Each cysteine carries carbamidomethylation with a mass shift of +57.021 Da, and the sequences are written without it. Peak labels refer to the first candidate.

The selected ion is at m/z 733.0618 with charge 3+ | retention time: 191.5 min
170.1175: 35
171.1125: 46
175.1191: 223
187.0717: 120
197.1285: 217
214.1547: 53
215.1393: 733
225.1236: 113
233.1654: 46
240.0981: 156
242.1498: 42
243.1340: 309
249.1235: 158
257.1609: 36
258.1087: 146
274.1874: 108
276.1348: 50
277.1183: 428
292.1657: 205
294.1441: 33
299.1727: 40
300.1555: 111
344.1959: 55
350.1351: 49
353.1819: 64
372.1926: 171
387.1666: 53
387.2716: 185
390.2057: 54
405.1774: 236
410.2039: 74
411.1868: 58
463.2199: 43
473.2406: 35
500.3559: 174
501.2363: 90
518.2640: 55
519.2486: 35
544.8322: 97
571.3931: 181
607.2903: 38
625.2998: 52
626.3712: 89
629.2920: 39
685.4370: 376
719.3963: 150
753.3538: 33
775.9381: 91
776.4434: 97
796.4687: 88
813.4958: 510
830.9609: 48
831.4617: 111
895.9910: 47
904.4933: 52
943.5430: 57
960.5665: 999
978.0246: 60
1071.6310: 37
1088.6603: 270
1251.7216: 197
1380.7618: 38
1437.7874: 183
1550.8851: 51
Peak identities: 175.1191 -> y(1), 274.1874 -> y(2), 387.2716 -> y(3), 500.3559 -> y(4), 571.3931 -> y(5), 685.4370 -> y(6), 813.4958 -> y(7), 960.5665 -> y(8), 1088.6603 -> y(9), 544.8322 -> y(9)++, 1251.7216 -> y(10), 626.3712 -> y(10)++, 1380.7618 -> y(11), 1437.7874 -> y(12), 719.3963 -> y(12)++, 775.9381 -> y(13)++, 904.4933 -> y(15)++, 978.0246 -> y(16)++, 243.1340 -> b(2), 390.2057 -> b(3), 519.2486 -> b(4), 257.1609 -> y(2)-NH3, 796.4687 -> y(7)-NH3, 943.5430 -> y(8)-NH3, 1071.6310 -> y(9)-NH3, 830.9609 -> y(14)-H2O++, 831.4617 -> y(14)-NH3++, 225.1236 -> b(2)-H2O, 372.1926 -> b(3)-H2O, 501.2363 -> b(4)-H2O, 629.2920 -> b(5)-H2O, 215.1393 -> a(2), 171.1125 -> int(LG), 187.0717 -> int(GE), 214.1547 -> int(QL-CO), 240.0981 -> int(EQ-H2O), 242.1498 -> int(QL), 249.1235 -> int(FE-CO), 258.1087 -> int(EQ), 276.1348 -> int(FQ), 277.1183 -> int(FE), 292.1657 -> int(YK), 299.1727 -> int(QLG), 300.1555 -> int(LGE), 350.1351 -> int(GEY), 387.1666 -> int(FEQ-H2O), 405.1774 -> int(FEQ), 463.2199 -> int(LGEY), 518.2640 -> int(LFEQ), 776.4434 -> y(13)++ 13C
First choice: ELFEQLGEYKFQNALLVR
Certainty: very high
PTMs: none | Formula: C102H157N25O29 | Matched intensity: 91% | Bond coverage: 16 of 17 | Measured neutral mass: 2196.164 Da

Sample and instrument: This one is from Homo sapiens. Experimental condition: material: colon mucosa biopsy; clinical group: rheumatoid arthritis, gastrointestinal healthy; method: label-free LC-MS/MS, Q Exactive Plus, positive DDA. Fragmented by HCD.